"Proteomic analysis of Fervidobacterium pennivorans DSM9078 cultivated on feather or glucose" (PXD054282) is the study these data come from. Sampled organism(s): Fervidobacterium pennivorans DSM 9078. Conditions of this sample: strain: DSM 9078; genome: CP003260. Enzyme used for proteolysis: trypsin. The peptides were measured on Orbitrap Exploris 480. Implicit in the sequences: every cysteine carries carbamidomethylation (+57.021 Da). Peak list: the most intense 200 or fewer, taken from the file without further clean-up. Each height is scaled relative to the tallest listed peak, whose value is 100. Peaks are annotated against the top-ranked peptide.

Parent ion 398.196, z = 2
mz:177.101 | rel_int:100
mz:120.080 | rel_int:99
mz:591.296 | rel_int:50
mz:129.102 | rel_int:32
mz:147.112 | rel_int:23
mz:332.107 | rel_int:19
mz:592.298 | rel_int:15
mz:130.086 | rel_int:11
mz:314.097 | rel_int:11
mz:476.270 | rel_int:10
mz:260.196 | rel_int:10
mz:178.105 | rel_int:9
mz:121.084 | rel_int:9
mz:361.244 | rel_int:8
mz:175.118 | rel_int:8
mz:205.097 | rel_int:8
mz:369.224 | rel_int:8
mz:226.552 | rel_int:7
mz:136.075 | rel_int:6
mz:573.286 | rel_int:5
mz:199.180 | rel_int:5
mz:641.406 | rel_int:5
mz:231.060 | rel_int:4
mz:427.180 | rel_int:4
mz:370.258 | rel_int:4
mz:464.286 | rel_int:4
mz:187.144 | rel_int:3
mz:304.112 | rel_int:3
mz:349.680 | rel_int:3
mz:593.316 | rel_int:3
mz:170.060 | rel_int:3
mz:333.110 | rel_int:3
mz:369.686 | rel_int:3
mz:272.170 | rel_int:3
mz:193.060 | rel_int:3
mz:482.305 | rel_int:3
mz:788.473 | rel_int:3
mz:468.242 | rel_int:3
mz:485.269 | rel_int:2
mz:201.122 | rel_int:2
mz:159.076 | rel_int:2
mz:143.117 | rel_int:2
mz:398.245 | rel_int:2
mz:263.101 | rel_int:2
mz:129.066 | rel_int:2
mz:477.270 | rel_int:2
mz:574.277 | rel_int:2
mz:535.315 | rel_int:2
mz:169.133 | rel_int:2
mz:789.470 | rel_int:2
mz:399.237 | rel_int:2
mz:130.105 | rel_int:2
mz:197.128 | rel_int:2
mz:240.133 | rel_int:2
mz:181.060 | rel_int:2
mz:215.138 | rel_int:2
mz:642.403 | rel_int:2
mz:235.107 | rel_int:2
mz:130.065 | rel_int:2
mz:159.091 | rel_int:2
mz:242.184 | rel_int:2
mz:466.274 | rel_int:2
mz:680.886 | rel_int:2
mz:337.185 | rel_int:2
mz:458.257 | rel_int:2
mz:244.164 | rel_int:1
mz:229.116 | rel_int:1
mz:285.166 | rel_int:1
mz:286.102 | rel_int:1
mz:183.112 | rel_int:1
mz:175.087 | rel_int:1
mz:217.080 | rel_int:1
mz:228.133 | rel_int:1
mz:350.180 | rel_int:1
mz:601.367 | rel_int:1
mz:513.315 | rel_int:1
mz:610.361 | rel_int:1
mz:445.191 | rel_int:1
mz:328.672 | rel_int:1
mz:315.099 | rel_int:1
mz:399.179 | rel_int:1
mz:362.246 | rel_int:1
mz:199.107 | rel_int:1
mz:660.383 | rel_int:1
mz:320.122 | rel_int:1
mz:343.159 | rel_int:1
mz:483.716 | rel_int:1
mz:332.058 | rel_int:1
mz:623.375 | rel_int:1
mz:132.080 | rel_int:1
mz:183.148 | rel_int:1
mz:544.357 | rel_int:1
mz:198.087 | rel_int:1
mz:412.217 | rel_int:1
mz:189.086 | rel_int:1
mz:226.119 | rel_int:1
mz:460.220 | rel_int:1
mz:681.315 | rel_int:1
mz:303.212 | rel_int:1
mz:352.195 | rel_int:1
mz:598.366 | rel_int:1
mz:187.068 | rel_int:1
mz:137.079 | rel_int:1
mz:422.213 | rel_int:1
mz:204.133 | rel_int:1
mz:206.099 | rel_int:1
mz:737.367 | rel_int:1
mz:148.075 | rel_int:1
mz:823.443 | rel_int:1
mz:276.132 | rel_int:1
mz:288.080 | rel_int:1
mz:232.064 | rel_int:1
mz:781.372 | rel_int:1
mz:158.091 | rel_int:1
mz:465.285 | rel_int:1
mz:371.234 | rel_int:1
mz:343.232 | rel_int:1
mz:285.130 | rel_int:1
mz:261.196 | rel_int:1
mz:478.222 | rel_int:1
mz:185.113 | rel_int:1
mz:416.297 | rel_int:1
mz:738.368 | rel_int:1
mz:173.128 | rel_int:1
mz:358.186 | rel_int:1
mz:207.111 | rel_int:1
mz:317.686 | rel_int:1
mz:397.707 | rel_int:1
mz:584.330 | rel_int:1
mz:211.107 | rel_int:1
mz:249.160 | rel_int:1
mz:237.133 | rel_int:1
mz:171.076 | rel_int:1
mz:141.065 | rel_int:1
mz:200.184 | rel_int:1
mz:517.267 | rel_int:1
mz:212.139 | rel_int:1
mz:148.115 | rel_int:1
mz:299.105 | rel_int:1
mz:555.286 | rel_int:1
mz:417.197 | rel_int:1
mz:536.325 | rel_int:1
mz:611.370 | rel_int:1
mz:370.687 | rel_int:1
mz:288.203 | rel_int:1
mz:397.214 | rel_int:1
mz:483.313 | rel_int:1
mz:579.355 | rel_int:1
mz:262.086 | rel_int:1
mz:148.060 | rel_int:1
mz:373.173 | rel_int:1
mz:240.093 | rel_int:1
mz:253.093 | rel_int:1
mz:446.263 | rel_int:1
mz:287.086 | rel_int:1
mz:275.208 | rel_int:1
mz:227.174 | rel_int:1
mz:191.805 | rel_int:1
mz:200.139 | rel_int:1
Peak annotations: 120.080 immonium F | 121.084 immonium F+i | 129.102 y1-18 | 130.086 y1-17 | 130.105 y1-18+i | 147.112 y1 | 148.115 y1+i | 177.101 a2 | 178.105 a2+i | 187.144 TI-28 internal | 189.086 DT-28 internal | 197.128 TI-18 internal | 205.097 b2 | 206.099 b2+i | 215.138 TI internal | 217.080 DT internal | 231.060 DD internal | 232.064 DD internal+i | 235.107 FD-28 internal | 242.184 y2-18 | 260.196 y2 | 263.101 FD internal | 314.097 DDT-18 internal | 315.099 DDT-18 internal+i | 320.122 b3 | 332.107 DDT internal | 333.110 DDT internal+i | 343.232 y3-18 | 361.244 y3 | 362.246 y3+i | 369.686 y6^2 | 445.191 DDTI internal | 458.257 y4-18 | 476.270 y4 | 477.270 y4+i | 573.286 y5-18 | 591.296 y5 | 592.298 y5+i
Best match: GFDDTIK
Estimated confidence: 99%
Close rivals: none
Intensity explained: 70% | Species: Fervidobacterium pennivorans | Measured neutral mass: 794.377 Da | Order taken from the database: none